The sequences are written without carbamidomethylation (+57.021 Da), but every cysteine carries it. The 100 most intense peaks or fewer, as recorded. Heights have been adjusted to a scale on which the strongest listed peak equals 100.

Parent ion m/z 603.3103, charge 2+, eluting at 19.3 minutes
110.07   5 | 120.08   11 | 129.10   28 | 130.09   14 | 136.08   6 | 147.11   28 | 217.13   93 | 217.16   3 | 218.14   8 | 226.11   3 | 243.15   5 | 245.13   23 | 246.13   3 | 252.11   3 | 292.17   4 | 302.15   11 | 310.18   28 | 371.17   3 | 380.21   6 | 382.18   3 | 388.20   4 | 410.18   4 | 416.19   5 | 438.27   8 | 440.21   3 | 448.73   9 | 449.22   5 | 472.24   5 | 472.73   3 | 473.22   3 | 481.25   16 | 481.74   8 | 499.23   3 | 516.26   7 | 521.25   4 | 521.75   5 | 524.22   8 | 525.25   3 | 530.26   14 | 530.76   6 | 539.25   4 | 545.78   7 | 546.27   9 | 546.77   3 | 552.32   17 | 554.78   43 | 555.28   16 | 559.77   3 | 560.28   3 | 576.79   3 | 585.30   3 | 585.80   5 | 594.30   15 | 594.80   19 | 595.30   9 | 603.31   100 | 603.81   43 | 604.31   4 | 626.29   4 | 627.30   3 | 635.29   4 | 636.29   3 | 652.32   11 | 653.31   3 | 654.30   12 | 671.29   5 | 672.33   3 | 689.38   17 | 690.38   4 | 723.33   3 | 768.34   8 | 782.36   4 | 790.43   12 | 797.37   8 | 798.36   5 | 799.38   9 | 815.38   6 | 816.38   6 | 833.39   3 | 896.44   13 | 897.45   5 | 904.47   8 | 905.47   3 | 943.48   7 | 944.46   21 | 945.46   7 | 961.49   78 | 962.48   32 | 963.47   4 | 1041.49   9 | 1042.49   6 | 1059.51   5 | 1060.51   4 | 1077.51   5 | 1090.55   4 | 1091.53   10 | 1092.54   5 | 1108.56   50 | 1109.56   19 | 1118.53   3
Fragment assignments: 147.11 (y1 +K); 310.18 (y2 +Y); 438.27 (y3 +K); 552.32 (y4 +N); 689.38 (y5 +H); 790.43 (y6 +T); 904.47 (y7 +N); 961.49 (y8 +G); 481.25 (y8++); 1108.56 (y9 +F); 554.78 (y9++); 245.13 (b2 +PF); 302.15 (b3 +G); 416.19 (b4 +N); 654.30 (b6 +TH); 768.34 (b7 +N); 896.44 (b8 +K); 448.73 (b8++); 1059.51 (b9 +Y); 530.26 (b9++); 129.10 (y1-H2O); 130.09 (y1-NH3); 292.17 (y2-H2O); 943.48 (y8-H2O); 944.46 (y8-NH3); 472.24 (y8-H2O++); 472.73 (y8-NH3++); 1090.55 (y9-H2O); 1091.53 (y9-NH3); 545.78 (y9-H2O++); 546.27 (y9-NH3++); 499.23 (b5-H2O); 636.29 (b6-H2O); 440.21 (b8-NH3++); 1041.49 (b9-H2O); 521.25 (b9-H2O++); 217.13 (a2); 388.20 (a4); 594.30 (prec-H2O++); 594.80 (prec-NH3++); 603.31 (prec++); 243.15 (internal NK); 252.11 (internal HN); 380.21 (internal HNK); 410.18 (internal GNTH); 110.07 (imm. H); 120.08 (imm. F); 136.08 (imm. Y); 218.14 (a2 isotope); 246.13 (b2 isotope); 449.22 (b8++ isotope); 530.76 (b9++ isotope); 555.28 (y9++ isotope); 603.81 (prec++ isotope); 604.31 (prec++ 2nd isotope); 690.38 (y5 isotope); 897.45 (b8 isotope); 905.47 (y7 isotope); 945.46 (y8-NH3 isotope); 1042.49 (b9-H2O isotope); 1092.54 (y9-NH3 isotope); 1109.56 (y9 isotope)
Best candidate: PFGNTHNKYK
P(correct): 99%
Close rivals: none
Chemical formula: C55H80N16O15; Calculated mass: 1204.5989 Da; Error: +5.9 ppm; Matched intensity: 82%; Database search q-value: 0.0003; Protein: Creatine kinase M-type (CKM, A0A6J0T6F6); Position in protein: 2-11; Species: Pogona vitticeps; Order not fixed by the main ion series: none

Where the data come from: The study covers Anolis carolinensis and Pogona vitticeps. The sample: material: back skin. Peptides were produced with trypsin as the protease. Fragmentation: HCD; instrument: Orbitrap Exploris 480.